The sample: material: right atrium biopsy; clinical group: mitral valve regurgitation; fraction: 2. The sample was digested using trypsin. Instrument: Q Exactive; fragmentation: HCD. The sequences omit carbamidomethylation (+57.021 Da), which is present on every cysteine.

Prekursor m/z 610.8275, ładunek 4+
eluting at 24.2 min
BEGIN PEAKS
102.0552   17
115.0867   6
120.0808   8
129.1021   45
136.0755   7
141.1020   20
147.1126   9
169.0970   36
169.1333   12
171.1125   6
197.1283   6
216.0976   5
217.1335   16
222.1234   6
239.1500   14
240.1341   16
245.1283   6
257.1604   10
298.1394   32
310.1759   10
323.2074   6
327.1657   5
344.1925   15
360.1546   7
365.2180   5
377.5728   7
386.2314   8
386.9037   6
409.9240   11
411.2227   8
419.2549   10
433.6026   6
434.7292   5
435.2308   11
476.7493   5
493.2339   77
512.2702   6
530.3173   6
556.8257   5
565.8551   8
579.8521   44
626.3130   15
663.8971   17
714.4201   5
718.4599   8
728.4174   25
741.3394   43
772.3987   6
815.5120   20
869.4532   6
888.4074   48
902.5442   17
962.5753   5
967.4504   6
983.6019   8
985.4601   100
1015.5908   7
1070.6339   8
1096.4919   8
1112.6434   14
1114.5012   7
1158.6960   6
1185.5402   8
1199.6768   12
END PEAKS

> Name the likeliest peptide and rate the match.
KQSPPKKPAPVPAEPFDNTTYK - confident

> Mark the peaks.
147.1126: y1 | 310.1759: y2 | 411.2227: y3 | 512.2702: y4 | 626.3130: y5 | 741.3394: y6 | 888.4074: y7 | 985.4601: y8 | 493.2339: y8++ | 1114.5012: y9 | 1185.5402: y10 | 257.1604: b2 | 344.1925: b3 | 962.5753: b9 | 530.3173: b10++ | 1158.6960: b11 | 579.8521: b11++ | 386.9037: b11+++ | 419.2549: b12+++ | 663.8971: b13++ | 728.4174: b14++ | 129.1021: y1-H2O | 967.4504: y8-H2O | 1096.4919: y9-H2O | 239.1500: b2-H2O | 240.1341: b2-NH3 | 120.0808: b2-H2O++ | 327.1657: b3-NH3 | 141.1020: internal PA-CO | 169.0970: internal PA | 169.1333: internal PV-CO | 197.1283: internal PV | 216.0976: internal QS | 217.1335: internal PF-CO | 245.1283: internal PF | 298.1394: internal PAE | 323.2074: internal PPK | 360.1546: internal PFD | 365.2180: internal PAPV | 102.0552: imm. E | 136.0755: imm. Y

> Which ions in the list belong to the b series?
b2, b3, b9, b10, b11, b12, b13 and b14.

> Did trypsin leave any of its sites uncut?
2 missed, following K1 and K6.

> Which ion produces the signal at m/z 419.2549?
At m/z 419.2549 the ion is b12+++, which denotes the first 12 residues (KQSPPKKPAPVP), charge 3+.

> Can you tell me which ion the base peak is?
The identity of the m/z 985.4601 peak is y8: the last 8 residues (PFDNTTYK), charge 1+.